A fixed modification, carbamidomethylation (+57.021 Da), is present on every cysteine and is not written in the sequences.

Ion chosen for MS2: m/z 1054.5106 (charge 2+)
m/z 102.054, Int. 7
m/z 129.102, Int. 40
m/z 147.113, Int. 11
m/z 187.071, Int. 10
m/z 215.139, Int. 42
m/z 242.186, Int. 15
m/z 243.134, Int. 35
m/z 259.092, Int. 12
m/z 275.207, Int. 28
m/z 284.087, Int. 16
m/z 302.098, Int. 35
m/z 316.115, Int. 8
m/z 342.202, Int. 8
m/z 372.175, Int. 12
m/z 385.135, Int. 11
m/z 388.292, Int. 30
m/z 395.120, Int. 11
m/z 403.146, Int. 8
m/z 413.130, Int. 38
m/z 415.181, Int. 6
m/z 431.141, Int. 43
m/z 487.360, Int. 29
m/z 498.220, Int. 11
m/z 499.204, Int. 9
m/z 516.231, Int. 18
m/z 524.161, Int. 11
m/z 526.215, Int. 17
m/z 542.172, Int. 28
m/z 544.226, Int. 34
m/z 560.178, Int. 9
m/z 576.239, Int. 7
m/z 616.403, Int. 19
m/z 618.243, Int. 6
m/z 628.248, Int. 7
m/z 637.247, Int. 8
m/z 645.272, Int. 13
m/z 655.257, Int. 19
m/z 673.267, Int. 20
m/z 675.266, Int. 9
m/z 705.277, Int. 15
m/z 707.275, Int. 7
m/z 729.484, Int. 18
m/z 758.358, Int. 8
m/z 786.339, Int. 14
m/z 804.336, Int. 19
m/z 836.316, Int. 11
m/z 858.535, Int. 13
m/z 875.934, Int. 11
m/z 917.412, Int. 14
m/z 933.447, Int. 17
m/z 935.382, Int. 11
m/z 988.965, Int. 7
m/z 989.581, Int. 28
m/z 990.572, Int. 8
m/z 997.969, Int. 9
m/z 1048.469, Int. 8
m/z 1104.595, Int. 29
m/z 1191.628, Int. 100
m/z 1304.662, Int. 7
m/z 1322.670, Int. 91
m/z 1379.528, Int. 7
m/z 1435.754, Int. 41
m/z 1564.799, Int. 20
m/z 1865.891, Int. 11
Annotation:
147.113	y1
275.207	y2
388.292	y3
487.360	y4
616.403	y5
729.484	y6
858.535	y7
1104.595	y9
1191.628	y10
1322.670	y11
1435.754	y12
1564.799	y13
875.934	y15++
1865.891	y16
933.447	y16++
997.969	y17++
243.134	b2
415.181	b4
544.226	b5
673.267	b6
1379.528	b12
129.102	y1-H2O
1304.662	y11-H2O
988.965	y17-H2O++
526.215	b5-H2O
655.257	b6-H2O
215.139	a2
516.231	a5
645.272	a6
187.071	GE internal
242.186	LK internal
259.092	EE internal
284.087	EN[Deamidated]G-H2O internal
302.098	EN[Deamidated]G internal
316.115	GEE internal
342.202	LEV internal
372.175	EEL internal
431.141	EN[Deamidated]GE internal
102.054	immonium E
Likeliest peptide: IEN[Deamidated]GEELMSDMELEVLKK
Probability correct: 0.99
Next best: nothing close
Modifications: deamidation on N3
Chemical formula: C89H150N20O34S2
Theoretical neutral mass: 2107.0065 Da
Precursor mass error: +0.1 ppm
Cleavages seen: 16 of 17
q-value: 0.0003
From protein: DUF465 domain-containing protein (HCBAA847_2110, A0AAI8QHS5)
Taxon: Helicobacter cinaedi
Neutral mass: 2107.007 Da
Stretches of unproven order: D10-M11

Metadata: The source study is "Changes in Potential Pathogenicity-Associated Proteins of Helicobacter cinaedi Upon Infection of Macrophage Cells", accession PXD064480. The sample material stems from Helicobacter cinaedi CCUG 18818 = ATCC BAA-847. Digestion enzyme: trypsin. Analysis was carried out on Q Exactive HF.